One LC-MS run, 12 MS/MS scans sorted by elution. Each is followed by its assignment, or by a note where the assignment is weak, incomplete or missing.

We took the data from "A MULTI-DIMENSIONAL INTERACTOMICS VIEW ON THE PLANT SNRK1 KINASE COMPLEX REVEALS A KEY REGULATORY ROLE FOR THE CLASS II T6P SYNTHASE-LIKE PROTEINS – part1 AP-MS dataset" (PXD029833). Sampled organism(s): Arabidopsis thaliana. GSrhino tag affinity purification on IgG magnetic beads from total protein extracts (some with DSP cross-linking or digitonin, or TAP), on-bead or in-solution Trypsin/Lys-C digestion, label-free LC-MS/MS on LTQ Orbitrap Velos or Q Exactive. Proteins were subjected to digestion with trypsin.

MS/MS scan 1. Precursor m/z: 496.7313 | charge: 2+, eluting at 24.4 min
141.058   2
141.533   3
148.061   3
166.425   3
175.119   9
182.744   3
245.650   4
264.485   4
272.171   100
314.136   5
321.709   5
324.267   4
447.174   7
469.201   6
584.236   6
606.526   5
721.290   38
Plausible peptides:
1. HHGHHDPR - moderate
Observed mass: 991.448 Da
Assignments: 175.119 y1, 272.171 y2, 314.136 b3-H2O, 447.174 int(GHHD), 469.201 b4, 721.290 b6

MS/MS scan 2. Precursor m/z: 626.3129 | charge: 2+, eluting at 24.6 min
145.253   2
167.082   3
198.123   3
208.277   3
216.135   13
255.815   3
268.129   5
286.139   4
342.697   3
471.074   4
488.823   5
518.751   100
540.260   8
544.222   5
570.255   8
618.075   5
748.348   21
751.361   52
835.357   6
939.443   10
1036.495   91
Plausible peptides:
1. SKPSTPNHGGGGR - high
Modified residues: none | Formula: C50H82N20O18 | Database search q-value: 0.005 | Observed mass: 1250.611 Da
Assignments: 198.123 b2-H2O, 216.135 b2, 268.129 int(PST-H2O), 286.139 int(PST), 518.751 y11++, 540.260 y6, 751.361 y8, 939.443 y10, 1036.495 y11

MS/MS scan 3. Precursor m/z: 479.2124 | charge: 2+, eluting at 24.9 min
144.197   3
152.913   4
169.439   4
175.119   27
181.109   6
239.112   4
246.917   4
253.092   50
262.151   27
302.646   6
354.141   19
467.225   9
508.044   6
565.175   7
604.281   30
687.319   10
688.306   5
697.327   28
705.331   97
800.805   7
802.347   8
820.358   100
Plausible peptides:
1. HDTHYER - very high
Modified residues: none | Formula: C40H56N14O14 | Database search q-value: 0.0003 | Observed mass: 956.410 Da
Assignments: 175.119 y1, 239.112 int(TH), 253.092 b2, 302.646 y4++, 354.141 b3, 467.225 y3, 604.281 y4, 687.319 y5-H2O, 688.306 y5-NH3, 705.331 y5, 802.347 y6-H2O, 820.358 y6

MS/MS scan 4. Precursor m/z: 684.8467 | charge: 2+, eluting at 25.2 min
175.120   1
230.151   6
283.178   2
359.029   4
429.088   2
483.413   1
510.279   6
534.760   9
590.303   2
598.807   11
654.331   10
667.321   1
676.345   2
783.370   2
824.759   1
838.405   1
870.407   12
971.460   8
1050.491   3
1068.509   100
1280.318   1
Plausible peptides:
1. ATKPTSEGSPHTR - very high
Modified residues: none | Formula: C56H93N19O21 | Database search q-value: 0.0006 | Observed mass: 1367.679 Da
Assignments: 175.120 y1, 230.151 int(TK), 283.178 b3-H2O, 510.279 y4, 534.760 y10++, 598.807 y11++, 654.331 y6, 676.345 prec-NH3++, 783.370 y7, 870.407 y8, 971.460 y9, 1050.491 y10-H2O, 1068.509 y10

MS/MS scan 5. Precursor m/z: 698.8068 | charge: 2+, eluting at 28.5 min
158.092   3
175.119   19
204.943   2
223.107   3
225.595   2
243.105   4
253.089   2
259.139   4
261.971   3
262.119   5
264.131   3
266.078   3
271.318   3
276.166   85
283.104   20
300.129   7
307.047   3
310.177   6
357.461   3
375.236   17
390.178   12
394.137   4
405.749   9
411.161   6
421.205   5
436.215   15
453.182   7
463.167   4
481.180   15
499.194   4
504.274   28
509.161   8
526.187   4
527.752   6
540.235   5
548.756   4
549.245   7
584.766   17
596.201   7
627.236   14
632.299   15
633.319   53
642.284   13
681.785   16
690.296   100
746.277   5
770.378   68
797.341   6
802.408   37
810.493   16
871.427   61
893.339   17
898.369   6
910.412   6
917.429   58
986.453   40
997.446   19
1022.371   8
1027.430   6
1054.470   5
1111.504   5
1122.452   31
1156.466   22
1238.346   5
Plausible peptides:
1. (-17.03)-QGNQDTHEEVTR - very high
Modified residues: cyclisation to pyroglutamate on the N-terminus | Formula: C55H85N19O24 | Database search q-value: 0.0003 | Observed mass: 1395.599 Da
Assignments: 158.092 y1-NH3, 175.119 y1, 259.139 y2-NH3, 266.078 b3-NH3, 276.166 y2, 283.104 b3, 300.129 int(GNQ), 375.236 y3, 394.137 b4-NH3, 411.161 b4, 436.215 y7++, 504.274 y4, 509.161 b5-NH3, 526.187 b5, 548.756 y9-H2O++, 549.245 y9-NH3++, 627.236 b6, 633.319 y5, 690.296 prec-NH3++, 746.277 b7-H2O, 770.378 y6, 871.427 y7, 893.339 b8, 986.453 y8, 1022.371 b9

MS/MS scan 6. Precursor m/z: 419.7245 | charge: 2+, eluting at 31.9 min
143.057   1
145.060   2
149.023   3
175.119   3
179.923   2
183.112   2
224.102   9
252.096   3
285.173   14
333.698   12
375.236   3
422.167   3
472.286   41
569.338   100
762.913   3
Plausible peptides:
1. DGPPPSLR - very high
Modified residues: none | Formula: C36H59N11O12 | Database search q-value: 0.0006 | Observed mass: 837.434 Da
Assignments: 145.060 a2, 175.119 y1, 252.096 b3-H2O, 285.173 y5++, 333.698 y6++, 375.236 y3, 472.286 y4, 569.338 y5

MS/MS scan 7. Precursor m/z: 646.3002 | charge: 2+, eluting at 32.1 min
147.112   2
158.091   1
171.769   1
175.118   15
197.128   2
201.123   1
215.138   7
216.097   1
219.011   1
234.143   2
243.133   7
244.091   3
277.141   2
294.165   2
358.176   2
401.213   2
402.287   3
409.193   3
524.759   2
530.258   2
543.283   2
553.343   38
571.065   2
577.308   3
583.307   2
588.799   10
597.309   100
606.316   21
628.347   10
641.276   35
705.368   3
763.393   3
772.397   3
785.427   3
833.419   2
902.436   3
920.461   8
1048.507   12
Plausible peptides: no reliable match
Observed mass: 1290.586 Da

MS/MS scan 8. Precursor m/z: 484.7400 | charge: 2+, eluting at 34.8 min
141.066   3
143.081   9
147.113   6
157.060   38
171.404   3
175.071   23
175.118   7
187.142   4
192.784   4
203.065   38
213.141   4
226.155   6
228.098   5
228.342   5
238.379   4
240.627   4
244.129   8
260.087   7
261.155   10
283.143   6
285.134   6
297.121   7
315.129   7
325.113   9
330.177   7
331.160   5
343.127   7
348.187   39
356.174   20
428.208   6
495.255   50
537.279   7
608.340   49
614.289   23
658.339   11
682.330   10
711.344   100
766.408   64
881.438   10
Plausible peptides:
1. SDGTLFSNK - very high
Modified residues: none | Formula: C41H65N11O16 | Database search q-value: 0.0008 | Observed mass: 967.465 Da
Assignments: 147.113 y1, 175.071 a2, 203.065 b2, 244.129 y2-NH3, 260.087 b3, 261.155 y2, 330.177 y3-H2O, 331.160 y3-NH3, 343.127 b4-H2O, 348.187 y3, 495.255 y4, 608.340 y5, 766.408 y7, 881.438 y8

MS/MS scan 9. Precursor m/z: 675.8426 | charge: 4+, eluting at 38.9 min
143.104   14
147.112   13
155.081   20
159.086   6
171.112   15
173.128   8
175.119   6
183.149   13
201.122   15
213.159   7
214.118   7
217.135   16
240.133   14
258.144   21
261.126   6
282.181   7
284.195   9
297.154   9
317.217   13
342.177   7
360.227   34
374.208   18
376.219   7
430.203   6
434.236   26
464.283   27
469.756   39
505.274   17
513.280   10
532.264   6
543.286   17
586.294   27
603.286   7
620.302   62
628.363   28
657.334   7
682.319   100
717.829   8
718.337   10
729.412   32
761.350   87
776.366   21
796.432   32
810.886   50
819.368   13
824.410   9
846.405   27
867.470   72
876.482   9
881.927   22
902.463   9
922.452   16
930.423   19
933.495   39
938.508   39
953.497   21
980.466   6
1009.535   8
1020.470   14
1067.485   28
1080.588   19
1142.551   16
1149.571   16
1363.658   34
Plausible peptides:
1. GPVFGGAPIAAAAVSAPAQHSNSEHTQK - very high
Modified residues: none | Formula: C117H182N36O38 | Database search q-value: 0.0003 | From protein: UBP1-associated protein 2A (UBA2A, Q9LES2) | Taxon: Arabidopsis thaliana | Observed mass: 2699.341 Da
Assignments: 147.112 y1, 155.081 b2, 171.112 int(AV), 214.118 int(AAA), 240.133 int(APA), 258.144 y2-NH3, 282.181 int(API), 297.154 int(PAQ), 376.219 y3, 513.280 y4, 586.294 b7, 682.319 y12++, 717.829 y13++, 718.337 y13++ isotope, 761.350 y14++, 796.432 b9, 810.886 y15++, 846.405 y16++, 867.470 b10, 881.927 y17++, 930.423 y8, 938.508 b11, 1009.535 b12, 1067.485 y9, 1080.588 b13

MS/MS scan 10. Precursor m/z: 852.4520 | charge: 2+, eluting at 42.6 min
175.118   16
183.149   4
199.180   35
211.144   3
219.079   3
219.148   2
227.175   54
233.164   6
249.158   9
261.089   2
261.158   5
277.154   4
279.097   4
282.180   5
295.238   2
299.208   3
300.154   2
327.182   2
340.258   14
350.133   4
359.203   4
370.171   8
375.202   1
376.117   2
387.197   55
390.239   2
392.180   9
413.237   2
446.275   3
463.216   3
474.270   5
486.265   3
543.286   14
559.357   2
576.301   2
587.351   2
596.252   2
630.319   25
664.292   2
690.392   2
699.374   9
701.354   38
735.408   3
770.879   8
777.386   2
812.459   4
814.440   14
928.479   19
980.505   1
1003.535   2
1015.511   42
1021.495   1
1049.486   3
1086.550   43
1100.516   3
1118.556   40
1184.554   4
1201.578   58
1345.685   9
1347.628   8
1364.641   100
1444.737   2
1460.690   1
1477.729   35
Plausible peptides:
1. LLIYGASNLEDGVPSR - moderate
Observed mass: 1702.889 Da
Assignments: 175.118 y1, 199.180 a2, 227.175 b2, 249.158 int(IY-CO), 277.154 int(IY), 340.258 b3, 359.203 y3, 390.239 int(LIY), 630.319 y6, 814.440 b8-H2O, 1184.554 y12-NH3, 1201.578 y12, 1345.685 b13, 1364.641 y13, 1460.690 y14-NH3, 1477.729 y14

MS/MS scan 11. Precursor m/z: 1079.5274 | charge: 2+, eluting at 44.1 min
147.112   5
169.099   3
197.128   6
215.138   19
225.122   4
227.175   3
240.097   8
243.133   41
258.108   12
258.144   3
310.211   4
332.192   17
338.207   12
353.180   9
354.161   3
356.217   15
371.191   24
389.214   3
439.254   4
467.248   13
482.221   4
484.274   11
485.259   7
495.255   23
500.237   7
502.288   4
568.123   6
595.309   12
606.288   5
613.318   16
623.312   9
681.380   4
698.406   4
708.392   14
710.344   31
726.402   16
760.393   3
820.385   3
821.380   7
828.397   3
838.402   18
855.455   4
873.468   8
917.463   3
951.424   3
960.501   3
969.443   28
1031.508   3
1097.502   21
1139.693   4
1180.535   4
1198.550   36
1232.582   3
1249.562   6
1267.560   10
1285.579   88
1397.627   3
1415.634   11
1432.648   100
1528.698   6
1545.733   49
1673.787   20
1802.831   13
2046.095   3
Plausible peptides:
1. ELLEQLFSTQMQSQYGQK - very high
Modified residues: none | Formula: C94H148N24O32S | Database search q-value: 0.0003 | Observed mass: 2157.040 Da
Assignments: 147.112 y1, 215.138 a2, 225.122 b2-H2O, 227.175 int(LL), 240.097 int(EQ-H2O), 243.133 b2, 258.108 int(EQ), 258.144 y2-NH3, 332.192 y3, 338.207 b3-H2O, 353.180 int(LEQ-H2O), 356.217 b3, 371.191 int(LEQ), 389.214 int(QLF), 467.248 b4-H2O, 484.274 int(LLEQ), 485.259 b4, 495.255 y4, 595.309 b5-H2O, 606.288 y5-NH3, 613.318 b5, 623.312 y5, 698.406 a6, 708.392 b6-H2O, 710.344 y6, 726.402 b6, 820.385 y7-H2O, 821.380 y7-NH3, 828.397 y14-H2O++, 838.402 y7, 855.455 b7-H2O, 873.468 b7, 951.424 y8-H2O, 960.501 b8, 969.443 y8, 1097.502 y9, 1180.535 y10-H2O, 1198.550 y10, 1267.560 y11-H2O, 1285.579 y11, 1415.634 y12-NH3, 1432.648 y12, 1528.698 y13-NH3, 1545.733 y13, 1673.787 y14, 1802.831 y15

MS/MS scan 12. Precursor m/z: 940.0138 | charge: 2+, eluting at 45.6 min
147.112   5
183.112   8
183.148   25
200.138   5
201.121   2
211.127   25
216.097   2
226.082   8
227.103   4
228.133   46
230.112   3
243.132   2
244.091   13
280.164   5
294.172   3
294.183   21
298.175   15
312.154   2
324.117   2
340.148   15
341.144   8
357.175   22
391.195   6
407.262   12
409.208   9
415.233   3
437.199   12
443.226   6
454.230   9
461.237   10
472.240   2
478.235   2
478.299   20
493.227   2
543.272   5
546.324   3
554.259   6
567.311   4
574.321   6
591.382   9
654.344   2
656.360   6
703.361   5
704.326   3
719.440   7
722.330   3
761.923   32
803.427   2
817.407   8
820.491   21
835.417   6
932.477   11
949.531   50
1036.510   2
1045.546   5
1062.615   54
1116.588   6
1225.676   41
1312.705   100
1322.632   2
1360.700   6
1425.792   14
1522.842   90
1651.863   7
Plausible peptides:
1. INEPISYIETQIALFK - very high
Modified residues: none | Formula: C88H139N19O26 | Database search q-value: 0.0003 | Observed mass: 1878.013 Da
Assignments: 147.112 y1, 183.112 int(IS-H2O), 200.138 a2, 201.121 int(IS), 216.097 int(NE-CO), 226.082 int(NE-H2O), 227.103 int(EP), 228.133 b2, 230.112 int(TQ), 243.132 int(IE), 244.091 int(NE), 280.164 int(PIS-H2O), 294.183 y2, 298.175 int(PIS), 340.148 b3-NH3, 341.144 int(NEP), 357.175 b3, 407.262 y3, 437.199 b4-NH3, 454.230 b4, 461.237 int(PISY), 472.240 int(IETQ), 478.299 y4, 493.227 int(SYIE), 567.311 b5, 574.321 int(PISYI), 591.382 y5, 654.344 b6, 703.361 int(PISYIE), 719.440 y6, 761.923 y13++, 817.407 b7, 820.491 y7, 949.531 y8, 1062.615 y9, 1225.676 y10, 1312.705 y11, 1425.792 y12, 1522.842 y13